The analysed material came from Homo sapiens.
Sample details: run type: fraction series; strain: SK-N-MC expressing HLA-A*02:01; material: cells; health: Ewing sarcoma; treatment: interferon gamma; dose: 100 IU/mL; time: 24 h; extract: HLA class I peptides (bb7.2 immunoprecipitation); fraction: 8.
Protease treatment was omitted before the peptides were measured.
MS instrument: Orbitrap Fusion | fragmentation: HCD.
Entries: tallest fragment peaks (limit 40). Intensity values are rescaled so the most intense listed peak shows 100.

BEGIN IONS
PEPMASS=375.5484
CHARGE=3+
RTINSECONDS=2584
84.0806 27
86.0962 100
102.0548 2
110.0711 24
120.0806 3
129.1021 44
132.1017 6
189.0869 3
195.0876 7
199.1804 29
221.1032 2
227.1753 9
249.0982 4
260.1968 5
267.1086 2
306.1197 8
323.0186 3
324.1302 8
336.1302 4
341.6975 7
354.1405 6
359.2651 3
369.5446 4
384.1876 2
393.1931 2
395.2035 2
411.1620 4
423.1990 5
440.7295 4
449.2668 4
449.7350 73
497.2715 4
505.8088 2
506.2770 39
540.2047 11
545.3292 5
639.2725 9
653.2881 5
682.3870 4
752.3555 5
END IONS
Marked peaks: imm. L/I = 86.0962 | y8++ = 449.7350 | y9++ = 506.2770 | a2 = 199.1804 | imm. K-NH3 = 84.0806 | imm. H = 110.0711 | b2 = 227.1753 | int. EHG-H2O = 306.1197 | int. EHG = 324.1302 | y6++ = 341.6975 | int. HG = 195.0876 | y1 = 132.1017 | int. SEH = 354.1405 | y2 = 260.1968 | int. HGEV = 423.1990 | y5 = 545.3292 | b9++ = 497.2715 | prec-H2O+++ = 369.5446 | y6 = 682.3870 | y8-H2O++ = 440.7295 | int. SEHG = 411.1620 | int. SEH-H2O = 336.1302 | int. EH-H2O = 249.0982 | y3 = 359.2651 | int. EH = 267.1086 | imm. E = 102.0548
Best hit: LLSEHGEVKL
Certainty: 0.99
Formula: C50H85N13O16
Calculated monoisotopic mass: 1123.6237 Da
Explained intensity: 80%
Bonds covered: 7 of 9
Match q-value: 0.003
Protein match: Serine/threonine-protein kinase 24 (STK24, Q9Y6E0)
Protein positions: 163-172
Protein's organism: Homo sapiens
Measured neutral mass: 1123.623 Da
Order not fixed by the main ion series: S3-E4, G6-E7